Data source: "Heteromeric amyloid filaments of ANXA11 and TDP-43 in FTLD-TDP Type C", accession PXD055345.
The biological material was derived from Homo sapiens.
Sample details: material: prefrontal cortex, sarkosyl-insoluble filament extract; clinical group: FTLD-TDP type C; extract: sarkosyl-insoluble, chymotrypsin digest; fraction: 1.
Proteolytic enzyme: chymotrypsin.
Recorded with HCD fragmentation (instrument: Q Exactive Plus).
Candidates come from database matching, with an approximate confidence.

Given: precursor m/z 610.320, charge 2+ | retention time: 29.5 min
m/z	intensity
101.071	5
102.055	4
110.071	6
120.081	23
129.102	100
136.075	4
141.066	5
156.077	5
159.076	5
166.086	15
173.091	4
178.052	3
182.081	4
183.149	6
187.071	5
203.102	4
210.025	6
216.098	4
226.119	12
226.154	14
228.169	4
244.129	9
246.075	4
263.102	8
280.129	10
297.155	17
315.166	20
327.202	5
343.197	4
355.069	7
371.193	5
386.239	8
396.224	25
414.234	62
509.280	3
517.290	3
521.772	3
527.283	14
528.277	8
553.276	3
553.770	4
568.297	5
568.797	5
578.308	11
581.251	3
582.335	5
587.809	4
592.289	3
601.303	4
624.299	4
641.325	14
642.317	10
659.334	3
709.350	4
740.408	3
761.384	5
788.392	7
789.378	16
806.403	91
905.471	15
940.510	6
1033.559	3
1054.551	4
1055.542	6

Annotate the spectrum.
y1 +F	166.086
y2 +N	280.129
y5 +TAE	581.251
y6 +K	709.350
y7 +P	806.403
y8 +V	905.471
y9 +K	1033.559
y9^2+	517.290
b2 +AD	187.071
b3 +K	315.166
b4 +V	414.234
b9	940.510
b10 +N	1054.551
y2-NH3	263.102
y7-H2O	788.392
y7-NH3	789.378
b3-H2O	297.155
b4-H2O	396.224
a2	159.076
a4	386.239
int TA	173.091
int PK	226.154
int KV	228.169
int DK	244.129
int PKT	327.202
int DKV	343.197
int PKTAE	527.283
int PKTAEN	641.325
E immonium	102.055
F immonium	120.081

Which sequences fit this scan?
ADKVPKTAENF (confidence 0.99)

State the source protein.
Peptidyl-prolyl cis-trans isomerase A (PPIA, P62937), residues 26 to 36.

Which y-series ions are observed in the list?
y1, y2, y5, y6, y7, y8 and y9.

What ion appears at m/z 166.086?
What appears at m/z 166.086 is y1, namely the last residue (F), charge 1+.

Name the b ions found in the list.
b2, b3, b4, b9 and b10.